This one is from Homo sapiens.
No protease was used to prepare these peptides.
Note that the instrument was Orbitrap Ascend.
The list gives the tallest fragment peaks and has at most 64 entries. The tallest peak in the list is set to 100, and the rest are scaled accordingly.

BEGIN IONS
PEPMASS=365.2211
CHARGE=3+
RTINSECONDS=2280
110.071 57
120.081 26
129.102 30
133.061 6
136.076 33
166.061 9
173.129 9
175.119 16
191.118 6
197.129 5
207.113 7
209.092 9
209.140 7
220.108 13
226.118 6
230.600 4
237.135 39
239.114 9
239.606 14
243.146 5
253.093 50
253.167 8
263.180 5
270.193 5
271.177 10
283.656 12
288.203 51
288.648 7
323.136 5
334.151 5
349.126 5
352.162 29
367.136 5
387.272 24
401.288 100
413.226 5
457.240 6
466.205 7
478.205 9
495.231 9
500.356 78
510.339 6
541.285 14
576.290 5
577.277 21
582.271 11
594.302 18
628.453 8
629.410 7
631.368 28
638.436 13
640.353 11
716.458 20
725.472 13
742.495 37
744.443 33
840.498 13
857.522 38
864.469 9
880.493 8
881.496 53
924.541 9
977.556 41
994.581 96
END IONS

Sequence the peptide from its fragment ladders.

The 3+ precursor ion, m/z 365.2211, has neutral mass 1092.641 Da.

Stepping through the y ions from the C-terminus, beginning from water plus a proton (19.018):
y2 288.203: +269.185 = a gap consistent with L/I + R
y3 401.288: +113.085 = L/I
y4 500.356: +99.068 = V
y5 628.453: +128.097 = K
y6 742.495: +114.042 = N
y7 857.522: +115.027 = D
y8 994.581: +137.059 = H
From the final y ion to the whole peptide (MH+): 99.07 = V

b series (read from the N-terminus; start 1.007, a proton):
b2 237.135: +236.128 = a gap consistent with H + V
b3 352.162: +115.027 = D
b4 466.205: +114.043 = N
b5 594.302: +128.097 = K

That gives VHDNKVL(269.185 Da); these steps do not settle the rest. Each L may be isoleucine.

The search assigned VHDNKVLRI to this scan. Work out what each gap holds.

RI accounts for the 269.185 gap (calc. 269.185).
Its calculated mass is 1092.640 Da, and the precursor gives 1092.641.

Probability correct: 0.99
Peak assignments: 110.071 [imm(H)], 209.140 [a2], 237.135 [b2], 243.146 [NK internal], 253.093 [HD internal], 270.193 [y2-H2O], 271.177 [y2-NH3], 288.203 [y2], 288.648 [b5-H2O^2+], 334.151 [b3-H2O], 352.162 [b3], 367.136 [HDN internal], 401.288 [y3], 457.240 [DNKV internal], 466.205 [b4], 495.231 [HDNK internal], 500.356 [y4], 576.290 [b5-H2O], 577.277 [b5-NH3], 594.302 [b5], 628.453 [y5], 725.472 [y6-NH3], 742.495 [y6], 840.498 [y7-NH3], 857.522 [y7], 977.556 [y8-NH3], 994.581 [y8]